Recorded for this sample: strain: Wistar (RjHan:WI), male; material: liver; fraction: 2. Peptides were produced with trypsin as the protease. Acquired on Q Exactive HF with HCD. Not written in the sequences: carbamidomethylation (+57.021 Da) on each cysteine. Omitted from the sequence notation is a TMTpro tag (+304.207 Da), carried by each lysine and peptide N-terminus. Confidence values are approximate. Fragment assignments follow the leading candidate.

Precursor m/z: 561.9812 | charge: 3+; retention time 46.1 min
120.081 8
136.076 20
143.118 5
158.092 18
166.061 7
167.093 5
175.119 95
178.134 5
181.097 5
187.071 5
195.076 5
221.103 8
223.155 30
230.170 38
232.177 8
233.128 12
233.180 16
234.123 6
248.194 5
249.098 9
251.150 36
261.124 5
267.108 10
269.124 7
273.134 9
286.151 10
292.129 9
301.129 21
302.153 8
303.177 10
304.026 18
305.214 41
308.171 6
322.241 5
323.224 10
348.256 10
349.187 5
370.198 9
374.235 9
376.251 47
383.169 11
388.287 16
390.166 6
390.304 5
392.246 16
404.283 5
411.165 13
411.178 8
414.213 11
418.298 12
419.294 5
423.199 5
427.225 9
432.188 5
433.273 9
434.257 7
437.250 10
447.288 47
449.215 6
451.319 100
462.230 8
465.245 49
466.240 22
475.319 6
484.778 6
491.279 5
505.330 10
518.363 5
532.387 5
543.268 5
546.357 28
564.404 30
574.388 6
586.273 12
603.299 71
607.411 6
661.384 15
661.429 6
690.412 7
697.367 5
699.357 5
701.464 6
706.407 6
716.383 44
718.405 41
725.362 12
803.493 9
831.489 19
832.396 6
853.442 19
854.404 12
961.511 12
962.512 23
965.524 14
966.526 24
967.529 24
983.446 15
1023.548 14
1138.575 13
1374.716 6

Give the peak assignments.
136.08 = imm Y; 158.09 = y1-NH3; 175.12 = y1; 223.16 = int IH-CO; 251.15 = int IH; 273.13 = int HY-CO; 286.15 = y2-NH3; 292.13 = int YQ; 301.13 = int HY; 302.15 = y4 2+; 303.18 = y2; 305.21 = tag ion; 308.17 = int GIH; 348.26 = a1; 376.25 = b1; 414.21 = int LHY; 419.29 = a2; 423.20 = int N(deam)GIH; 427.23 = y6 2+; 447.29 = b2; 449.22 = y3-NH3; 466.24 = y3; 484.78 = b7 2+; 518.36 = a3; 546.36 = b3; 586.27 = y4-NH3; 603.30 = y4; 661.38 = b4; 690.41 = a5; 699.36 = y5-NH3; 716.38 = y5; 718.41 = b5; 803.49 = a6; 831.49 = b6; 853.44 = y6; 966.53 = y7; 967.53 = y7 M+1; 1023.55 = y8; 1138.58 = y9

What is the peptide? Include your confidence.
1) AAVN(deam)GIHLHYQR (confidence 0.99)

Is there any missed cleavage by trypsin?
No missed cleavages.

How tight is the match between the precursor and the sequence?
Computed m/z 561.9799, giving +2.4 ppm error.